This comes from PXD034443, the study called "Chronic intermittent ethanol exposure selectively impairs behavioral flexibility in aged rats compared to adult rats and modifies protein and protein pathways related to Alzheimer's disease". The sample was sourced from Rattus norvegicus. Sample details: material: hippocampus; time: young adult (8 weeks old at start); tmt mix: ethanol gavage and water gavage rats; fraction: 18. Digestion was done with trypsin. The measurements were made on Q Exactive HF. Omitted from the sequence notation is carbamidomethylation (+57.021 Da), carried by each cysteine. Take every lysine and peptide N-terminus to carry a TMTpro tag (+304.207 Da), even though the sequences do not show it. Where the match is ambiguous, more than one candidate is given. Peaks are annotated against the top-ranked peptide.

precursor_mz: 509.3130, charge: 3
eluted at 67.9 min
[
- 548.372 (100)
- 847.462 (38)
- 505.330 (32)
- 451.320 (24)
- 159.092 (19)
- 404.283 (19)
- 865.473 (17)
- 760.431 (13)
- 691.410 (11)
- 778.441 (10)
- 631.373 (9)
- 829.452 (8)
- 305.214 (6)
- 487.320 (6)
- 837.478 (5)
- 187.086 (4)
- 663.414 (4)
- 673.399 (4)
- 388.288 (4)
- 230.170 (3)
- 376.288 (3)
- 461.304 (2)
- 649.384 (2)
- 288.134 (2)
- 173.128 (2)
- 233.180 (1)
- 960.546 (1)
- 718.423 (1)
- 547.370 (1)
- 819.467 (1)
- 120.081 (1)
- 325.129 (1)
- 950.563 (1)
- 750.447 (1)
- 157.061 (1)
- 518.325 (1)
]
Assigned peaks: y1 +K = 451.320 | y2 +P = 548.372 | b1 +V = 404.283 | b2 +T = 505.330 | b3 +W = 691.410 | b4 +S = 778.441 | b5 +S = 865.473 | b2-H2O = 487.320 | b3-H2O = 673.399 | b4-H2O = 760.431 | b5-H2O = 847.462 | b6-H2O = 960.546 | a1 = 376.288 | a3 = 663.414 | a4 = 750.447 | a5 = 837.478 | internal-TW = 288.134 | imm(W) = 159.092 | intact tag = 305.214
Possible peptides: {"VTWSSIPK": "99%"}
Precursor mass error: +0.7 ppm | Intensity explained: 88% | Bond coverage: 7 of 7